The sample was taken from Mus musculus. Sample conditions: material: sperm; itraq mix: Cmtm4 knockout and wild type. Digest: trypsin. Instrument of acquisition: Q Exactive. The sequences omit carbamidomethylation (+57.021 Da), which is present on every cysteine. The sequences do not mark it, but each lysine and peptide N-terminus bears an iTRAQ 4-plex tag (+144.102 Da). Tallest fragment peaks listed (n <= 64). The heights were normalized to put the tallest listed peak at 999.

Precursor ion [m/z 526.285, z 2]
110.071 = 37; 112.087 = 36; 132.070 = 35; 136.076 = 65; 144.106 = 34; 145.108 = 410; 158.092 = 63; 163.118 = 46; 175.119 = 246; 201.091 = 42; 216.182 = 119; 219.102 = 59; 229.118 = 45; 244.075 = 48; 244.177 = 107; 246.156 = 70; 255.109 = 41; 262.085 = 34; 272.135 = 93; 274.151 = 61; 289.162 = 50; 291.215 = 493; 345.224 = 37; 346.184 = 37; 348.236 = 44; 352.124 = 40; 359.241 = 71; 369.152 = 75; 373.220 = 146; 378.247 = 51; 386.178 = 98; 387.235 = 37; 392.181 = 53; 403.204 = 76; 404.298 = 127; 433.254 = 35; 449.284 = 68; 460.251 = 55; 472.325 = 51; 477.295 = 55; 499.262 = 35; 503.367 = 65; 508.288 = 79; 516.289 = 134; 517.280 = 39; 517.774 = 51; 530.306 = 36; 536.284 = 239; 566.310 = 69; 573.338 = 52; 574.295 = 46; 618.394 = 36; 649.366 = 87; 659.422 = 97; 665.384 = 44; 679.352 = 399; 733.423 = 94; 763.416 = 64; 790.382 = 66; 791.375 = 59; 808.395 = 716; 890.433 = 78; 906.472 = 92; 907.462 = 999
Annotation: [(175.119, "y1"), (289.162, "y2"), (403.204, "y3"), (516.289, "y4"), (679.352, "y5"), (808.395, "y6"), (244.177, "b1"), (373.220, "b2"), (536.284, "b3"), (649.366, "b4"), (763.416, "b5"), (158.092, "y1-NH3"), (272.135, "y2-NH3"), (386.178, "y3-NH3"), (499.262, "y4-NH3"), (790.382, "y6-H2O"), (791.375, "y6-NH3"), (216.182, "a1"), (345.224, "a2"), (508.288, "a3"), (517.280, "prec-H2O²⁺"), (517.774, "prec-NH3²⁺"), (112.087, "imm(R-NH3)"), (136.076, "imm(Y)"), (145.108, "whole tag")]
Leading candidate: VEYLNNR
Certainty: 99%
PTMs: only the fixed ones
Calculated monoisotopic mass: 1050.5580 Da
Matched intensity: 50%
Protein match: Plasminogen (Plg, P20918)
Taxon: Mus musculus
Measured neutral mass: 1050.555 Da
Order taken from the database: none